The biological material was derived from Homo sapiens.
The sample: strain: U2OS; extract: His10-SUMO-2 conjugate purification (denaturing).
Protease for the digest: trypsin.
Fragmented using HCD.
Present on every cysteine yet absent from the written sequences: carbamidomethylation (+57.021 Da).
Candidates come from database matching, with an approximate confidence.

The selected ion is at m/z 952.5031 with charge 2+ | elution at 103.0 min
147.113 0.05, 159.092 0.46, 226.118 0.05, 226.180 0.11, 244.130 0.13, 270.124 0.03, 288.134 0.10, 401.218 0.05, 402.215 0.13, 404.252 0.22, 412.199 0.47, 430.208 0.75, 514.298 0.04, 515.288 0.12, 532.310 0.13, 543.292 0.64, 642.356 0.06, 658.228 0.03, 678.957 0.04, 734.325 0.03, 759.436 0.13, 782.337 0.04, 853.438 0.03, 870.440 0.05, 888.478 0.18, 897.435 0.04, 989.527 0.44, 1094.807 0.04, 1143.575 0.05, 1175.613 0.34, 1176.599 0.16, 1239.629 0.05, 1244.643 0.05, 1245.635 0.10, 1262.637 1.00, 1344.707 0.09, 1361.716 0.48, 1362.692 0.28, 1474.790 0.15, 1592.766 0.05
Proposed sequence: [+43.0058]-VTWLVSWTENIQGSIK (0.99)
Modified residues: carbamylation on the N-terminus | Calculated mass: 1902.9840 Da | Bond coverage: 11 of 15 | Species: Homo sapiens | Precursor neutral mass: 1902.992 Da
Peaks accounted for:
y11	1262.637
b3	430.208
b4	543.292
y12	1361.716
b3-H2O	412.199
W immonium	159.092
y9	989.527
y10	1175.613
y4	404.252
y8	888.478
y13	1474.790
a3	402.215
y5	532.310
b2	244.130
y7	759.436
y5-NH3	515.288
internal TW	288.134
b5	642.356
internal TWL	401.218
b2-H2O	226.118
y1	147.113
y5-H2O	514.298
internal TW-H2O	270.124